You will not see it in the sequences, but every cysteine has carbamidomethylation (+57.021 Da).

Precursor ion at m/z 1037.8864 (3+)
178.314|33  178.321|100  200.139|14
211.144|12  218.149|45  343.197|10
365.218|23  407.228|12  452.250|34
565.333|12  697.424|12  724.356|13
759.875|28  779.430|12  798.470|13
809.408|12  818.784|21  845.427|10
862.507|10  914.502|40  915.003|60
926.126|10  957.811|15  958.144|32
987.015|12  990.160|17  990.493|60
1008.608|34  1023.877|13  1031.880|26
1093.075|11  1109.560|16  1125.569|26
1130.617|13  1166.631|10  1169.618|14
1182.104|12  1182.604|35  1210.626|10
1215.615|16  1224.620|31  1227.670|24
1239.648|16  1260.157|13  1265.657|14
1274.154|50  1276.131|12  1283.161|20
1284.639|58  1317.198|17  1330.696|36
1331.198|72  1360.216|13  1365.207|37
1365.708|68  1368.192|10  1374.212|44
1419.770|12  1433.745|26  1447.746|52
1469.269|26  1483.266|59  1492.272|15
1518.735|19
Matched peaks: 200.139: y2-H2O | 218.149: y2 | 343.197: b4 | 365.218: y3 | 452.250: y4 | 565.333: y5 | 724.356: b13++ | 759.875: b14++ | 809.408: b15++ | 862.507: y8 | 914.502: y16++ | 915.003: y16++ iso1 | 1031.880: p-H2O+++ | 1093.075: y19++ | 1125.569: b20++ | 1130.617: y10-NH3 | 1169.618: b11 | 1215.615: b22-H2O++ | 1224.620: b22++ | 1227.670: y21++ | 1274.154: b23++ | 1284.639: b12 | 1330.696: b24++ | 1331.198: b24++ iso1 | 1365.207: b25-H2O++ | 1365.708: b25-NH3++ | 1374.212: b25++ | 1447.746: b26++ | 1483.266: b27++ | 1518.735: b14
Peptide call: AGLTAEDLRIEDYAVAYLREPTVLSFAK
P(correct): 0.99
Mods: none | Molecular formula: C141H223N35O44 | Monoisotopic mass: 3110.6288 Da | Backbone bonds with an ion: 15 of 27 | Order taken from the database: A1-T4, A5-D7, L8-R9, I10-E11, A16-E20, P21-T22

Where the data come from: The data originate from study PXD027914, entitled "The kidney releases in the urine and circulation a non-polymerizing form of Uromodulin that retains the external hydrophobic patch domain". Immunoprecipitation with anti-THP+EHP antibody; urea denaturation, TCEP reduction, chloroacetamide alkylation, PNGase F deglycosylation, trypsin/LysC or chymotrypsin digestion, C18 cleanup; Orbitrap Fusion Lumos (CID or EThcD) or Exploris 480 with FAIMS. Recorded for this sample: organism: Homo sapiens; method: Orbitrap Fusion Lumos, trypsin digest, EThcD. The protease here was trypsin. Fragment ions were generated by HCD.